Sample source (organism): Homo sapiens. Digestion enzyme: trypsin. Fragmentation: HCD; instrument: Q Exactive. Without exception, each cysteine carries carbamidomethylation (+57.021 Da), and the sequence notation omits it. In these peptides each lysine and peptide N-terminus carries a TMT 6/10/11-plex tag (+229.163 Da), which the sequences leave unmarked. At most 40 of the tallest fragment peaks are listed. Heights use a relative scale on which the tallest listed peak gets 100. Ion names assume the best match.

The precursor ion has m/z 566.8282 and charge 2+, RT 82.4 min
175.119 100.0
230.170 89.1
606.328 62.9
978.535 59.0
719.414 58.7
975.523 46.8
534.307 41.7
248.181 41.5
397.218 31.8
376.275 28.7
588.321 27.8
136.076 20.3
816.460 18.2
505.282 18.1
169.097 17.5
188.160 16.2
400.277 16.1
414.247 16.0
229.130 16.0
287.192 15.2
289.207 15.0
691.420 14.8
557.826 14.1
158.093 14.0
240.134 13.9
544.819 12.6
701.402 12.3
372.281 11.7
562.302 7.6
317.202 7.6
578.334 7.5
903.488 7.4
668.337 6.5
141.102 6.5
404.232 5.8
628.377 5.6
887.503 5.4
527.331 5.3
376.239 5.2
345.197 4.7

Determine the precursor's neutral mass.
1131.642 Da [(m/z − 1.00728) × 2].

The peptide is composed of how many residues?
Number of residues: 9.

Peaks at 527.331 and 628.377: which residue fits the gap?
The residue matching the gap of 101.046 is threonine (T), residue mass 101.048.

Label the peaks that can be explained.
175.119 → y1 +R
414.247 → y4 +PAA
527.331 → y5 +L
628.377 → y6 +T
317.202 → b1 +S
404.232 → b2 +S
505.282 → b3 +T
606.328 → b4 +T
719.414 → b5 +L
816.460 → b6 +P
887.503 → b7 +A
158.093 → y1-NH3
229.130 → y2-NH3
397.218 → y4-NH3
588.321 → b4-H2O
701.402 → b5-H2O
289.207 → a1
376.239 → a2
578.334 → a4
691.420 → a5
557.826 → precursor-H2O++
141.102 → int PA-CO
169.097 → int PA
240.134 → int PAA
230.170 → tag ion

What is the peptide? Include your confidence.
SSTTLPAAR 0.99

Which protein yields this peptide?
Plakophilin-4 (PKP4, Q99569), residues 262 to 270.